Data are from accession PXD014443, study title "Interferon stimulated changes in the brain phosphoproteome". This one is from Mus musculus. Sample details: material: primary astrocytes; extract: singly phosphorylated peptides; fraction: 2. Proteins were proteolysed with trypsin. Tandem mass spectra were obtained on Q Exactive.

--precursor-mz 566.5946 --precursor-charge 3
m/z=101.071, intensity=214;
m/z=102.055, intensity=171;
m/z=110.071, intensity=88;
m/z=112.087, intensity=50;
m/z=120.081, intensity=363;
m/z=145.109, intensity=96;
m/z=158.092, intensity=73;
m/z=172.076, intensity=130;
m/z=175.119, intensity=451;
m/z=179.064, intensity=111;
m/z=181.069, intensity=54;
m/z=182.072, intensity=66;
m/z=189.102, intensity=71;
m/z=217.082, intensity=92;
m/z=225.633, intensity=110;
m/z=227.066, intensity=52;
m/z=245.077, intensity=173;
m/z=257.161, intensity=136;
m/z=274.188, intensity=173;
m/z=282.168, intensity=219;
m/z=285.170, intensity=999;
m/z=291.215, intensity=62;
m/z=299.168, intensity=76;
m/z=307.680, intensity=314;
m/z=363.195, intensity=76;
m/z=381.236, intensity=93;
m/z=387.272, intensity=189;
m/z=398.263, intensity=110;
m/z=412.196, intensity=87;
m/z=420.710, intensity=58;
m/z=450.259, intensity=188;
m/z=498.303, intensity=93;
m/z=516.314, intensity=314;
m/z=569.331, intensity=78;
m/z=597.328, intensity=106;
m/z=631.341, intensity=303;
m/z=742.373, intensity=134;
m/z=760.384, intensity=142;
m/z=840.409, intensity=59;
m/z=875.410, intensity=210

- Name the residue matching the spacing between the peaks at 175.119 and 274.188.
  With a residue mass of 99.068, valine (V) matches the gap of 99.069.

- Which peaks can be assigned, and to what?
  {"y1 +R": 175.12, "y2 +V": 274.19, "y3 +I": 387.27, "y4 +E": 516.31, "y5 +D": 631.34, "y6 +E": 760.38, "y7 +D": 875.41, "b1 +(+144.10)-H": 282.17, "b2 +V": 381.24, "y1-NH3": 158.09, "y2-NH3": 257.16, "y4-H2O": 498.30, "y6-H2O": 742.37, "b3-H3PO4": 450.26, "b3-H3PO4++": 225.63, "b4-H3PO4": 597.33, "b4-H3PO4++": 299.17, "b5-H3PO4++": 363.20, "b6-H3PO4": 840.41, "b6-H3PO4++": 420.71, "internal-DE-CO": 217.08, "internal-DE-H2O": 227.07, "internal-DE": 245.08, "imm Q": 101.07, "imm E": 102.06, "imm H": 110.07, "imm R-NH3": 112.09, "imm F": 120.08, "whole tag": 145.11}

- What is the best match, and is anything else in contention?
  (+144.10)-HVS(+79.97)FQDEDEIVR [almost certain, 99%]

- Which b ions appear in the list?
  b1 and b2.

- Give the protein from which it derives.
  Sprouty-related, EVH1 domain-containing protein 1 (Spred1, Q924S8), residues 237 to 248.

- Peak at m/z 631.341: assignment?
  m/z 631.341 is y5: the last 5 residues (DEIVR), charge 1+.

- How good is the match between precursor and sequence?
  Error in ppm: +2.4 (calculated m/z 566.5933).